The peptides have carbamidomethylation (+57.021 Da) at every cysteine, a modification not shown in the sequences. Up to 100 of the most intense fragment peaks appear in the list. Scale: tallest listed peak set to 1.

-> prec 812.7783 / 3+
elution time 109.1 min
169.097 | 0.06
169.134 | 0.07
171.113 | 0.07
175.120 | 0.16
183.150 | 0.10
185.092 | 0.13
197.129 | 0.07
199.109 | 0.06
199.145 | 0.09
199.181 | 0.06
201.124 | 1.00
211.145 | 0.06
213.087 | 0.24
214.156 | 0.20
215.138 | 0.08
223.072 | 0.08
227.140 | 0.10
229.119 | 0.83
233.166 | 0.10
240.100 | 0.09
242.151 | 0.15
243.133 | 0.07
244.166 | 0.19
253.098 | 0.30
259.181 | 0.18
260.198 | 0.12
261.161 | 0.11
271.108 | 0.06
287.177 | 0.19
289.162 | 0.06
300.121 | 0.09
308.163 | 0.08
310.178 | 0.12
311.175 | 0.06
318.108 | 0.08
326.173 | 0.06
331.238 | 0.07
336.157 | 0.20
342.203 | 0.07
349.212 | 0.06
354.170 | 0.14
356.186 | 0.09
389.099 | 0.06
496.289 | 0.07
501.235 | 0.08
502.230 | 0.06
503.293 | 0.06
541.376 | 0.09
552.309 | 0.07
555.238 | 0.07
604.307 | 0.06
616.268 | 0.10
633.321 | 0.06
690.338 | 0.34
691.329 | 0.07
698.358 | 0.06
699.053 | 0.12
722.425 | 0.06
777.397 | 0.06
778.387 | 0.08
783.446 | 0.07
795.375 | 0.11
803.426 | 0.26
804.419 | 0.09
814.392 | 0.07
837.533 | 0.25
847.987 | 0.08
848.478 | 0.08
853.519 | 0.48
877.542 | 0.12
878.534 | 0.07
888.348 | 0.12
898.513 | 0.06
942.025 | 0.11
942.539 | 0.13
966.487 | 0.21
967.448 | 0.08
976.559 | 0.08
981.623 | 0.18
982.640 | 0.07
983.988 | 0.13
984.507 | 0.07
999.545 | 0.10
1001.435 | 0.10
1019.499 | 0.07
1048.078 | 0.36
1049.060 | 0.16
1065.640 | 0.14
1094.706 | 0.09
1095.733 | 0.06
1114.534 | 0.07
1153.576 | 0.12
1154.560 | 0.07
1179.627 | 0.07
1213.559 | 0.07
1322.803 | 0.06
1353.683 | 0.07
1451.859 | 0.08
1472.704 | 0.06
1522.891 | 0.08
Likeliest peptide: DLLPDSTTAAEDILKPTNPLALK, 0.99
Monoisotopic mass: 2435.3159 Da | Precursor mass error: -1.2 ppm | Explained intensity: 34% | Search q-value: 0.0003 | Source protein: Nuclear pore complex protein Nup98-Nup96 (A0A8R2LZA8) | Protein positions: 542-564 | Taxon: Bombyx mori | Precursor neutral mass: 2435.313 Da | Order not shown by the fragments: D1-L2, T8-A9, D12-I13, P16-N18, P19-L20, L22-K23
Fragment matches:
201.124: a2
229.119: b2
260.198: y2
300.121: internal PDS
326.173: internal LPD
331.238: y3
342.203: b3
541.376: y5
699.053: y20(3+)
847.987: y16(2+)
853.519: y8
898.513: y17(2+)
942.025: y18(2+)
981.623: y9
999.545: y19(2+)
1048.078: y20(2+)
1094.706: y10
1114.534: b11
1322.803: y12
1451.859: y13
1522.891: y14

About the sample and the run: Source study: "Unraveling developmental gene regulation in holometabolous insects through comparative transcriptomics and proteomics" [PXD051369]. The sample was taken from Bombyx mori. The sample: material: whole animal; time: pupa, day 3 post-pupation; stage: pupa. Digestion enzyme: trypsin. Spectra were recorded on Orbitrap Exploris 480 using HCD fragmentation.